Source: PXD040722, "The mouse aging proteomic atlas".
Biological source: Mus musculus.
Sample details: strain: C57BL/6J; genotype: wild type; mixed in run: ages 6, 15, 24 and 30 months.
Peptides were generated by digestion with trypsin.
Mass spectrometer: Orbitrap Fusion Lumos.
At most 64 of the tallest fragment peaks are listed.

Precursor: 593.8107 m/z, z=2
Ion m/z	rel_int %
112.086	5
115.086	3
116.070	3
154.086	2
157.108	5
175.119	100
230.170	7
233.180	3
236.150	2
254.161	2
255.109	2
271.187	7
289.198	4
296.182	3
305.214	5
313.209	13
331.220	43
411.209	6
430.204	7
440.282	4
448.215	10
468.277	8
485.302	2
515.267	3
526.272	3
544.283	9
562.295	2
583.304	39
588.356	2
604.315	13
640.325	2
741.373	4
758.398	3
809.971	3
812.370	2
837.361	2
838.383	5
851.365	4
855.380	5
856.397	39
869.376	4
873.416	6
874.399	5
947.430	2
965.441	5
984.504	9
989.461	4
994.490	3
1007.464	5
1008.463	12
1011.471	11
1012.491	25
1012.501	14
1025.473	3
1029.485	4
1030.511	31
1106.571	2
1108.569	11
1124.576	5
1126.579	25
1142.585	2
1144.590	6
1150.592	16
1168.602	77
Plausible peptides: {"[TMTpro]-YDGTDRR": 0.98}
Modified residues: a TMTpro tag on the N-terminus
Calculated mass: 1185.6063 Da
Backbone bonds with an ion: 6 of 6
Precursor neutral mass: 1185.607 Da
Annotated peaks:
y1	175.119
y2	331.220
b2	583.304
b5	856.397
b6	1012.501
y2-H2O	313.209
y5	604.315
a6	984.504
b1	468.277
int(GTDR)	430.204
b5-H2O	838.383
y1-H2O	157.108
imm R-NH3	112.086
tag ion	305.214
a1	440.282
b4	741.373
b6-H2O	994.490
b3	640.325